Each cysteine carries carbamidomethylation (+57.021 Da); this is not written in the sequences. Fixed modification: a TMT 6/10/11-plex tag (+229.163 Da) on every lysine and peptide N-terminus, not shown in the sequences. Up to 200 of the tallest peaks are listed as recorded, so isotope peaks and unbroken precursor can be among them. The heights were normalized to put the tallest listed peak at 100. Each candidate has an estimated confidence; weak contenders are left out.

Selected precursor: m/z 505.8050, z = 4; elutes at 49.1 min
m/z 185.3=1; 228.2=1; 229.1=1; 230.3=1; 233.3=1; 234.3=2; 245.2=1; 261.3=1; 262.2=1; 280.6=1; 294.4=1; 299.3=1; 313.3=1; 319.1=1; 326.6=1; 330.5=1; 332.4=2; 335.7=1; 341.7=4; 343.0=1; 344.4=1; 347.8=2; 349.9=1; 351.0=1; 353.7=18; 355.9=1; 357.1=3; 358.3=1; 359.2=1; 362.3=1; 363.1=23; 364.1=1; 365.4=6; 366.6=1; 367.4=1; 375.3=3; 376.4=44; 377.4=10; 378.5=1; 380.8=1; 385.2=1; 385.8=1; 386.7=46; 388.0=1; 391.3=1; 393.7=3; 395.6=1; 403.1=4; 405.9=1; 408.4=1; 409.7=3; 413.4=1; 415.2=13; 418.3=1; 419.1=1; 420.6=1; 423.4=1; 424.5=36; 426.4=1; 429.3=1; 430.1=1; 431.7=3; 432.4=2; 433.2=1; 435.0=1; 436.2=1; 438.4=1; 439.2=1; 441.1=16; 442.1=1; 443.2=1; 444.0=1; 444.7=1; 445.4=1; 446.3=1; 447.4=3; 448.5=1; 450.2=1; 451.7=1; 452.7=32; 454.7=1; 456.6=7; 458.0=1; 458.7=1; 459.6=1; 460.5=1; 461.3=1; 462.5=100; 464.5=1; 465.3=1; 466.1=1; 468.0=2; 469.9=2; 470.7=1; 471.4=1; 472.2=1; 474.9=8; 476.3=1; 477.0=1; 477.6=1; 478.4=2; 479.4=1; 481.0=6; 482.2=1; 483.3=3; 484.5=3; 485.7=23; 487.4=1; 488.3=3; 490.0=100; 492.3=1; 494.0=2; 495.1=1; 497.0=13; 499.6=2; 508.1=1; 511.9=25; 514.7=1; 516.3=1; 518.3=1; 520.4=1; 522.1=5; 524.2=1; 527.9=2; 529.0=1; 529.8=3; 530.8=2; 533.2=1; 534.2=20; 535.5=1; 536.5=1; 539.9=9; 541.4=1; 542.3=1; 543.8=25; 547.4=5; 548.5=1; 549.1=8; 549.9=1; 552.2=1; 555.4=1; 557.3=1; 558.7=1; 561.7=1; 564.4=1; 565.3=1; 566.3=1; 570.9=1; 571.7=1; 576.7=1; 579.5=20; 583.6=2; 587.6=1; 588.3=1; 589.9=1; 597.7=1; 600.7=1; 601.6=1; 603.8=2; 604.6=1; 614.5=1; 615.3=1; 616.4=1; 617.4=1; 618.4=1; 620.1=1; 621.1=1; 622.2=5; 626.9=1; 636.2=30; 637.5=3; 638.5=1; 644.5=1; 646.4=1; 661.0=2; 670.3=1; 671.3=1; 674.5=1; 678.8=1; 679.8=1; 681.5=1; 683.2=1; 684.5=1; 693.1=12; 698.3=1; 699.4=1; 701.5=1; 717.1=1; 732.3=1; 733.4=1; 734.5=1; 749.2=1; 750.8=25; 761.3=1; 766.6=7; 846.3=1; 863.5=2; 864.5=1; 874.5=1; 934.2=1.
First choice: KGAM(+15.99)SHALNFIK (confident, 99%)
Mods: oxidation on M4
Molecular formula: C83[13C]12H157N20[15N]3O22S
Error: +0.1 ppm
Share of listed intensity explained: 43%
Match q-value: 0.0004
Explained peaks:
363.1: b6^3
376.4: y1
377.4: y1 iso1
386.7: b7^3
424.5: b8^3
462.5: b9^3
468.0: y6^2
543.8: b6^2
549.1: b11^3
579.5: b7^2
636.2: b8^2
693.1: b9^2
766.6: b10^2

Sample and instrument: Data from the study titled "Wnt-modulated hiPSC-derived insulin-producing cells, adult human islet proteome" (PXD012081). Source organism: Homo sapiens. Sample conditions: run type: fraction series; material: hiPSC-derived pancreatic endocrine cells and adult pancreatic islets (mixed in TMT pool); extract: basic pH reversed-phase peptide fraction. Digestion was done with trypsin. MS instrument: Orbitrap Fusion | fragmentation: CID. MS2 resolution: low (0.5 m/z tolerance).